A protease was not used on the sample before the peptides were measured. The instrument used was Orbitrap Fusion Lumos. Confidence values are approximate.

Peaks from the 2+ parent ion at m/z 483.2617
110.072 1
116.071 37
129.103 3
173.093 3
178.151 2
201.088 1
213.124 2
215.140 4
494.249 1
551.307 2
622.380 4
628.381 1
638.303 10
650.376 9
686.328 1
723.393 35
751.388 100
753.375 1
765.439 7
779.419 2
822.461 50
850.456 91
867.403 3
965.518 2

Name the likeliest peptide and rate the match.
AEHRSGLVP 0.99

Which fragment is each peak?
| m/z | ion |
|---|---|
| 116.07 | y1 |
| 215.14 | y2 |
| 628.38 | y6 |
| 765.44 | y7 |
| 201.09 | b2 |
| 494.25 | b4 |
| 638.30 | b6 |
| 751.39 | b7 |
| 850.46 | b8 |
| 173.09 | a2 |
| 723.39 | a7 |
| 822.46 | a8 |
| 965.52 | precursor |
| 110.07 | imm(H) |

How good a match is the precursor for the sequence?
Against the calculated m/z of 483.2618, the error is -0.2 ppm.

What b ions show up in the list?
b2, b4, b6, b7 and b8.

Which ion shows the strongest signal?
Peak at m/z 751.388, assigned b7: the first 7 residues (AEHRSGL), charge 1+.